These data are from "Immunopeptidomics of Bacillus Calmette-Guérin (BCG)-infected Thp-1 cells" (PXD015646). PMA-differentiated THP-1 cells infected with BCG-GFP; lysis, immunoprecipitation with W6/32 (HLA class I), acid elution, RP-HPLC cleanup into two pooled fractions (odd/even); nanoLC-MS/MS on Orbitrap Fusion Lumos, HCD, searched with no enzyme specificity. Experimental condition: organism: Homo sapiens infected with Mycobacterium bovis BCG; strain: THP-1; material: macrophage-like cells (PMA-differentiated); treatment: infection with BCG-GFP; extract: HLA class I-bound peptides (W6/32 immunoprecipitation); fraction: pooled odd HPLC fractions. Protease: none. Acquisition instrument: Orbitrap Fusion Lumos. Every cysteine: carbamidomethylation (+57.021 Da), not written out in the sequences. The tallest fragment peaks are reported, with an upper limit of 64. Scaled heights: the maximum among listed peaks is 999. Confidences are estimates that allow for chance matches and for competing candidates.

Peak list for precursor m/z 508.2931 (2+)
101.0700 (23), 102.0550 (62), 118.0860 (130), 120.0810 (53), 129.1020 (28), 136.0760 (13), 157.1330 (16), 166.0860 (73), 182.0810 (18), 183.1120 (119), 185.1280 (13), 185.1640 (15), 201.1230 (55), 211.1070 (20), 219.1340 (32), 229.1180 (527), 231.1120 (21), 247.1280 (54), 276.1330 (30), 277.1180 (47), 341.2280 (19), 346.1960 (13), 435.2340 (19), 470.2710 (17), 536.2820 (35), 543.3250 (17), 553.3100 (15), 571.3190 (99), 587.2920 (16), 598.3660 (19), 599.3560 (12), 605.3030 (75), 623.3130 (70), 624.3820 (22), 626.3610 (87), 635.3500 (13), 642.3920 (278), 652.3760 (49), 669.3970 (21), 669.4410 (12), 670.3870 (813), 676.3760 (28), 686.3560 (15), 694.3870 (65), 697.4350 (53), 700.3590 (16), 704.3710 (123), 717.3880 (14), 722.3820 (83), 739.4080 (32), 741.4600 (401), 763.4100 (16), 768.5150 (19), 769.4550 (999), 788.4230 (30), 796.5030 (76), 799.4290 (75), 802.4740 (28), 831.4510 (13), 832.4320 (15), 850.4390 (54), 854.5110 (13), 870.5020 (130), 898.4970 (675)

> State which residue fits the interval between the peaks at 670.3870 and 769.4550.
Spacing 99.0680 -> valine (V), residue mass 99.0684.

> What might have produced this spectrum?
ALRETVVEV
Confidence: 0.99
Lower-ranked matches: nothing close

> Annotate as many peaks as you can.
b7 = 769.4550 | b6 = 670.3870 | b8 = 898.4970 | y2-H2O = 229.1180 | a7 = 741.4600 | a6 = 642.3920 | y1 = 118.0860 | a8 = 870.5020 | int. TV-H2O = 183.1120 | b5 = 571.3190 | E immonium = 102.0550 | int. TV = 201.1230 | y2 = 247.1280 | b6-H2O = 652.3760 | b3 = 341.2280 | a5 = 543.3250 | b4 = 470.2710 | a2 = 157.1330 | b5-H2O = 553.3100 | b2 = 185.1280 | y3 = 346.1960 | y7 = 831.4510